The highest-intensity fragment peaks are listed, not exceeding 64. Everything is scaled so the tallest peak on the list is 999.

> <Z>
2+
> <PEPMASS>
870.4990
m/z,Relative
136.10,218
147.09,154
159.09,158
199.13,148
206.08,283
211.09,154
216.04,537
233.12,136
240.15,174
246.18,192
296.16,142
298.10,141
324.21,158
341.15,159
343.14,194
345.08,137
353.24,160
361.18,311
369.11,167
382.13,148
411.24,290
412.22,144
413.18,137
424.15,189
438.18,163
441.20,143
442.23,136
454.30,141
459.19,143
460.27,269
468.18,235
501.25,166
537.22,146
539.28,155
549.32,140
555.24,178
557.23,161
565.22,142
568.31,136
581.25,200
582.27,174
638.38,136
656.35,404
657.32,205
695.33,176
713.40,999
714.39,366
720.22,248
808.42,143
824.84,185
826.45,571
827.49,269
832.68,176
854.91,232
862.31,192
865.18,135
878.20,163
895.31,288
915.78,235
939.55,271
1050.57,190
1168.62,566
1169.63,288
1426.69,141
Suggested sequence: TNVGSITQIIGPVVDVK (99%)
Elemental formula: C77H134N20O25
Error: +0.3 ppm
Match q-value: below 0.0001
Protein: ATP synthase subunit beta (atpD, Q10Z38)
Observed mass: 1738.983 Da
Peak labels: y1 147.09; y2 246.18; y3 361.18; y4 460.27; y6 656.35; y7 713.40; y8 826.45; y9 939.55; y11 1168.62; b2 216.04; b5 459.19; y3-H2O 343.14; y6-H2O 638.38; y7-H2O 695.33; y8-H2O 808.42; y10-NH3 1050.57; b2-NH3 199.13; b3-NH3 298.10; b5-H2O 441.20; b6-NH3 555.24; y6+i 657.32; y7+i 714.39; y8+i 827.49; y11+i 1169.63

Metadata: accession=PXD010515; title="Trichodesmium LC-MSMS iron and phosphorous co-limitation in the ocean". The sample was taken from Trichodesmium erythraeum IMS101. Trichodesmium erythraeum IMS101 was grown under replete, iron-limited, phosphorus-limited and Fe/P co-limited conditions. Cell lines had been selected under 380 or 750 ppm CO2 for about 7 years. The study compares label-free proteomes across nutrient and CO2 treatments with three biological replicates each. Experimental condition: strain: IMS101. Digested with trypsin. The spectra were recorded on Orbitrap Fusion. MS2 resolution: low (0.5 m/z tolerance).